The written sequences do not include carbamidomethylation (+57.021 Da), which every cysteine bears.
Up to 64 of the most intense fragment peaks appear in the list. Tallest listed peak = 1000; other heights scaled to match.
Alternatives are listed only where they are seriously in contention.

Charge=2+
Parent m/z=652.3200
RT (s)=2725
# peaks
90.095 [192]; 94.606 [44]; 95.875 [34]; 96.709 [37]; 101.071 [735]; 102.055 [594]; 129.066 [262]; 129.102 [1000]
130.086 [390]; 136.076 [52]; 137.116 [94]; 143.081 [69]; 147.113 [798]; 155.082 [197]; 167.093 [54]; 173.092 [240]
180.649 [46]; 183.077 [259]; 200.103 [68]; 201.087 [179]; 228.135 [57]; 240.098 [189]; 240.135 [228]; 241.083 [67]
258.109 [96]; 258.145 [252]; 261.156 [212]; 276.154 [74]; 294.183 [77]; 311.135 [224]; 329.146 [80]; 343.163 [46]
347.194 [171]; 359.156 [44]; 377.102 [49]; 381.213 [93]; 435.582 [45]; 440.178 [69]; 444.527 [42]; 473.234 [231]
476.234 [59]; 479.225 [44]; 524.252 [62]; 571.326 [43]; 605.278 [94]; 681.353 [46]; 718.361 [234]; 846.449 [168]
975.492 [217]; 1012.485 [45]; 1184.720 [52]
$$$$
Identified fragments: y1 +K (147.113), y2 +E (276.154), y3 +A (347.194), y4 +Q(+0.98) (476.234), y5 +E (605.278), y6 +L (718.361), y7 +K (846.449), y8 +E (975.492), b2 +EA (201.087), b3 +Q (329.146), b8^2 (479.225), y1-H2O (129.102), y1-NH3 (130.086), y2-H2O (258.145), b2-H2O (183.077), b3-H2O (311.135), b4-H2O (440.178), b6-H2O (681.353), a1 (102.055), a2 (173.092), int AQ (200.103), int QE-H2O (240.098), int QE (258.109), immonium Q (101.071)
Best hit: EAQEKLEQ(+0.98)AEK
Probability correct: 0.99
Close rivals: -
Elemental formula: C54H90N14O23; Theoretical neutral mass: 1302.6303 Da; Mass error: -3.7 ppm; Explained intensity: 72%; Bond coverage: 9 of 10; Protein match: Tropomyosin beta chain (TPM2, P07951)

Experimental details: The sample derives from Homo sapiens. Sample conditions: material: ectopic endometriotic stromal cells; method: SILAC spike-in standard, Q Exactive LC-MS/MS. Peptides were generated by digestion with trypsin. Method used for fragmentation: HCD.